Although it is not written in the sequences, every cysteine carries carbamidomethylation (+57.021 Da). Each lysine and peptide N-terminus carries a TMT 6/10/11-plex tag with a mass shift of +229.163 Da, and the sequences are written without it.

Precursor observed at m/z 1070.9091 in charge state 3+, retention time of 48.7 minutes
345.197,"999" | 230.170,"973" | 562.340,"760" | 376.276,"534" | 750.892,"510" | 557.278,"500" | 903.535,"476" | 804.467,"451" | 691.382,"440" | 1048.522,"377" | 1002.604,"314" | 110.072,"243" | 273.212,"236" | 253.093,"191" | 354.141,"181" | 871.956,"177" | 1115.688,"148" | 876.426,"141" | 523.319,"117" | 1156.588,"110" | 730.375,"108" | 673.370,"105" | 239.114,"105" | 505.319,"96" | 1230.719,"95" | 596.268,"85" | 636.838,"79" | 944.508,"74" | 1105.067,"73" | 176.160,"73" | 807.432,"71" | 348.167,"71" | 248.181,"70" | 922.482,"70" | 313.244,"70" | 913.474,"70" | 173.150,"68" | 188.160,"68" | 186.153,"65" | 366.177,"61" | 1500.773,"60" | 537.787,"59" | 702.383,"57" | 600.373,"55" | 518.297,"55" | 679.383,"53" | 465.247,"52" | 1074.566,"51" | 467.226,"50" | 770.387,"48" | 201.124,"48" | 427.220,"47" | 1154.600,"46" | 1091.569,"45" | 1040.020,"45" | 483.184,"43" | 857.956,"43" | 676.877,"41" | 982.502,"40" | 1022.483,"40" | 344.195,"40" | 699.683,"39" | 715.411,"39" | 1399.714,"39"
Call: DPDCKPTIDLETHDIVVIEGEK (confidence 99%)
Modifications: only the fixed ones | Calculated monoisotopic mass: 3209.7098 Da | Cleavages seen: 17 of 21 | Organism: Mus musculus | Neutral mass: 3209.705 Da
Marked peaks:
345.20 → b1
230.17 → intact tag
562.34 → y3
376.28 → y1
750.89 → b9²⁺
557.28 → b3
903.54 → y6
804.47 → y5
691.38 → y4
1048.52 → b14²⁺
1002.60 → y7
110.07 → imm(H)
253.09 → internal HD
354.14 → internal THD
871.96 → b11²⁺
1115.69 → y8
730.38 → internal PDCK
673.37 → y4-H2O
239.11 → internal TH
505.32 → y2
1230.72 → y9
636.84 → b7²⁺
1105.07 → b15²⁺
807.43 → b10²⁺
922.48 → b12²⁺
366.18 → internal HDI
1500.77 → b9
537.79 → b5²⁺
518.30 → internal CK
465.25 → internal HDIV
1074.57 → b5
467.23 → internal THDI
427.22 → internal PTID
1154.60 → b16²⁺
483.18 → internal ETHD
982.50 → b13-NH3²⁺

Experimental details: The origin of the sample is Mus musculus. Experimental condition: strain: C57BL/6 background; material: tibialis anterior muscle; health: mixed: healthy and Duchenne muscular dystrophy models; time: 80 weeks of age; multiplexed genotypes: wild type, mdx, mdx52 (3 mice each); fraction: IEF fraction 23. Cleavage enzyme: trypsin. For these measurements the instrument was Q Exactive and fragmentation was done by HCD.